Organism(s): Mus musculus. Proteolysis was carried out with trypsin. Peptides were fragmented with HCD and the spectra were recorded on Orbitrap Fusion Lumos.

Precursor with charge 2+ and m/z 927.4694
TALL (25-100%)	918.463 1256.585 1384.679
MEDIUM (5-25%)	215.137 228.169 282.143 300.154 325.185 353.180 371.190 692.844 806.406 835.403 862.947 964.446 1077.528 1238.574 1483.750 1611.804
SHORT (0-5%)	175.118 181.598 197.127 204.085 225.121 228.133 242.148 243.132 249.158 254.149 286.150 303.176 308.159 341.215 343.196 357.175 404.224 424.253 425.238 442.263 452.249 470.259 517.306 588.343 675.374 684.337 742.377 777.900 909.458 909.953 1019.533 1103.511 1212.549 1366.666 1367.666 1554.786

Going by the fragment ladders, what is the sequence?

The precursor ion at m/z 927.4694 carries charge 2+, so its neutral mass is 1852.924 Da.

y ladder, read from the C-terminal end, beginning with water plus a proton (19.018):
y1 175.118: +156.100 = R
y2 303.176: +128.058 = Q
y3 404.224: +101.048 = T
y4 517.306: +113.082 = L/I
y5 588.343: +71.037 = A
y6 675.374: +87.031 = S
y7 835.403: +160.029 = C(+57.02)
y8 964.446: +129.043 = E
y9 1077.528: +113.082 = L/I
y? 1554.786: +477.258 = a stretch of undetermined residues
y? 1611.804: +57.018 = G
Remaining mass between the last y ion and MH+: 242.13 = perhaps E + L/I, or K + N (order unknown)

The b ladder begins at 1.007 (a proton) and is read from the N-terminus:
b2 243.132: +242.125 = perhaps E + L/I, or K + N (order unknown)
b3 300.154: +57.022 = G
b? 1019.533: +719.379 = a stretch of undetermined residues

These singly charged ions give only part of the sequence: {242.125}G{477.258}LEC[Carbamidomethyl]SALTQR. L is written for L/I.

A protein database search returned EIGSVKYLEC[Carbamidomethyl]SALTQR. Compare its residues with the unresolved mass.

Gap 242.125 -> EI (242.127)
Gap 477.258 -> SVKY (477.259)
Its calculated mass is 1852.935 Da, and the precursor gives 1852.924.

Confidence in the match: 0.99
Annotated peaks: y1 175.118, y2 303.176, y3 404.224, y4 517.306, y5 588.343, y6 675.374, y7 835.403, y8 964.446, y9 1077.528, y13 1554.786, y13++ 777.900, y14 1611.804, y14++ 806.406, y15++ 862.947, b2 243.132, b3 300.154, b9 1019.533, y2-NH3 286.150, b2-H2O 225.121, b3-H2O 282.143, a2 215.137, p-H2O++ 918.463, internal-LTQ-H2O 325.185, internal-LTQ 343.196